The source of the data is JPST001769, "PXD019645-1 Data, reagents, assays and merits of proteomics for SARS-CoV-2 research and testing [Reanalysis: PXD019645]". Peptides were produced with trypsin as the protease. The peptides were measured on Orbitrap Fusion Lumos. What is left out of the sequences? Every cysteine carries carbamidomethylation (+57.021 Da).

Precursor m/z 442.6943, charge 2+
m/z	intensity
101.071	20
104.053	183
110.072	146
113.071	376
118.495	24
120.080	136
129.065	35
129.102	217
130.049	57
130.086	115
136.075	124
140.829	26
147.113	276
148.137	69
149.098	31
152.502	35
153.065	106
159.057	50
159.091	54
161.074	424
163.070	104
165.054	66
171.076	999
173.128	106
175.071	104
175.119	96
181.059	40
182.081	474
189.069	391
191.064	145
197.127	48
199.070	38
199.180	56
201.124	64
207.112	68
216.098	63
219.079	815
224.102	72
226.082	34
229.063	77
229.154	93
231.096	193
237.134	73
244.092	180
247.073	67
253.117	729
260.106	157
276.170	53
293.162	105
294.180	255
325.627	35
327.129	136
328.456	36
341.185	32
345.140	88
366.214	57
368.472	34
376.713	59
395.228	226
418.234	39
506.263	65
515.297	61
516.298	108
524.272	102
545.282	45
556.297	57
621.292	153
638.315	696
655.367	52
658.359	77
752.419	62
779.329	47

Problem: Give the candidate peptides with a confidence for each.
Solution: DMNETFK
Confidence in the match: very high, 98%

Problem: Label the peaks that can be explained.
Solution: y1 = 147.113; y2 = 294.180; y3 = 395.228; y4 = 524.272; y5 = 638.315; b2 = 247.073; y1-H2O = 129.102; y1-NH3 = 130.086; y2-H2O = 276.170; y4-H2O = 506.263; y5-NH3 = 621.292; b2-H2O = 229.063; a2 = 219.079; internal NET-H2O = 327.129; internal NET = 345.140; imm. M = 104.053; imm. F = 120.080

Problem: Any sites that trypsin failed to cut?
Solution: None present.

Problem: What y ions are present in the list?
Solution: y1, y2, y3, y4 and y5.

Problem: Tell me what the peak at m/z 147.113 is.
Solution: You are looking at y1 at m/z 147.113, which corresponds to the last residue (K), charge 1+.